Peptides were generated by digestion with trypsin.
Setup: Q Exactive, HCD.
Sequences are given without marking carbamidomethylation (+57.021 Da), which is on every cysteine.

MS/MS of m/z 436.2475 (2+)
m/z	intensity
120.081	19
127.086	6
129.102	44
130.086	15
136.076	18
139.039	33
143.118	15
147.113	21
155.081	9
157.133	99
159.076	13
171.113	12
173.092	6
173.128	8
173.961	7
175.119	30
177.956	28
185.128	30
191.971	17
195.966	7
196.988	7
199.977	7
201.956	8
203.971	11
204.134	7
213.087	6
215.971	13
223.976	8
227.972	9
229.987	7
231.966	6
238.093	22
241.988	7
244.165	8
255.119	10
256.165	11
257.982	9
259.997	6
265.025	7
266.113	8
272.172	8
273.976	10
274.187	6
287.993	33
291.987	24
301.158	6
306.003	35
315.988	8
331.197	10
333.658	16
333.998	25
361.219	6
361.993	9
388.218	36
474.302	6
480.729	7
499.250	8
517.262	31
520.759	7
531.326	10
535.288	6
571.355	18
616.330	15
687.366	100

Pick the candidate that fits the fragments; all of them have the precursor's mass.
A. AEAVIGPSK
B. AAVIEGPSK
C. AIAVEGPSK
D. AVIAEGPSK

Result: C, AIAVEGPSK. Matched b and y ion counts: 3 for A, 4 for B, 8 for C and 5 for D.

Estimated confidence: confident
Peak assignments:
mz,ion
687.366,y7
157.133,a2
129.102,y1-H2O
388.218,y4
517.262,y5
185.128,b2
147.113,y1
130.086,y1-NH3
616.330,y6
256.165,b3
331.197,y3
499.250,y5-H2O